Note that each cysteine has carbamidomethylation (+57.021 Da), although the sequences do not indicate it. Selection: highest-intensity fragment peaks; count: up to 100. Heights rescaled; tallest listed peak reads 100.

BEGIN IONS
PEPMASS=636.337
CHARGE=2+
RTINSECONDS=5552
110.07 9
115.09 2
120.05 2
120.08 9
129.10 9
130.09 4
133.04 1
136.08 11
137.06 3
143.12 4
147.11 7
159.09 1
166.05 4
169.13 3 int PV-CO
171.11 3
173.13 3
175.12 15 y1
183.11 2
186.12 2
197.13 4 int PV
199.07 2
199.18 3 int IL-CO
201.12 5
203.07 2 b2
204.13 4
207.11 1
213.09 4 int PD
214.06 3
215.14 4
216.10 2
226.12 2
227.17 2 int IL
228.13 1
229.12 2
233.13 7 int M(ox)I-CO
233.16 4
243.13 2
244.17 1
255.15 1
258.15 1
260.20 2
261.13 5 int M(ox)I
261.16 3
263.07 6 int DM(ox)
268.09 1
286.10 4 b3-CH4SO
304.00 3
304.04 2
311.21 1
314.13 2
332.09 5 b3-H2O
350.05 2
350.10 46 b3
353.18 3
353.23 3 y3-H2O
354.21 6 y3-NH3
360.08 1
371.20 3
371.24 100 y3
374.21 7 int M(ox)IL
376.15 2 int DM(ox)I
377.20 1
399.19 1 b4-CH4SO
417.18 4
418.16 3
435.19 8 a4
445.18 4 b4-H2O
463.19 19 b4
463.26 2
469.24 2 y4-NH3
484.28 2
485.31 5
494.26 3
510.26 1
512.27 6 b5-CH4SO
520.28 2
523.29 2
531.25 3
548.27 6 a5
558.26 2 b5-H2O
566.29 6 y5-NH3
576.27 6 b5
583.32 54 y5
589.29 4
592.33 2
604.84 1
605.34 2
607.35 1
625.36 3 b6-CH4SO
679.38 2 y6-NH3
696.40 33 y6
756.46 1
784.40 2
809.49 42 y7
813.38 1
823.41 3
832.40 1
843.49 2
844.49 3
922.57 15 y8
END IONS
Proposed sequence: SDM(ox)ILIPDPVR (99%)
PTMs: oxidation on M3
Formula: C55H94N14O18S
Intensity explained: 70%
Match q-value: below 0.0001
Organism: Helicobacter cinaedi
Neutral mass: 1270.659 Da

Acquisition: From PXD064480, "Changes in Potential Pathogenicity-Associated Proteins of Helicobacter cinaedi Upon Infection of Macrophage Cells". The sample was taken from Helicobacter cinaedi CCUG 18818 = ATCC BAA-847. Recorded for this sample: strain: ATCC BAA-847. Protease used: trypsin. Measurements were performed with Q Exactive HF as the instrument.